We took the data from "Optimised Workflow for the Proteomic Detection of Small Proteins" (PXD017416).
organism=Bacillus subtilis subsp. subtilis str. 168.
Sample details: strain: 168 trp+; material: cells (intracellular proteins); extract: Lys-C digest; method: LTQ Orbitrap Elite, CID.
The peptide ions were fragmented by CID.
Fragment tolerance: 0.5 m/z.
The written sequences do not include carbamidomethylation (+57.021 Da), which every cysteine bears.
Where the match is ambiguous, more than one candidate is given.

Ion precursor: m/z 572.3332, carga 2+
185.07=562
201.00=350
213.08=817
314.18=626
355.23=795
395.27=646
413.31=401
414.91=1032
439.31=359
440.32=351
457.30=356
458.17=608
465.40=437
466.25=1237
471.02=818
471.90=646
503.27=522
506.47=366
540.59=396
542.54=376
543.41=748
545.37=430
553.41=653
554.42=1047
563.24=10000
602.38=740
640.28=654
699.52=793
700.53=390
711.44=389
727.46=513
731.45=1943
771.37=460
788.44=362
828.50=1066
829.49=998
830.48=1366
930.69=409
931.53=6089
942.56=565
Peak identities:
213.08	b2
314.18	b3
395.27	b4-H2O
413.31	b4
466.25	y8++
503.27	y4
563.24	p-H2O++
602.38	y5
727.46	a7
731.45	y6
830.48	y7
931.53	y8
Plausible peptides:
  LVTVQ(deam)VNELK (firm)
Precursor error: -2.5 ppm
Intensity explained: 60%
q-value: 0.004
Source protein: RQC P-site tRNA stabilizing factor (rqcP, P37557)
Residues: 55-64
Taxon: Bacillus subtilis
Stretches of unproven order: L1-V2, N7-K10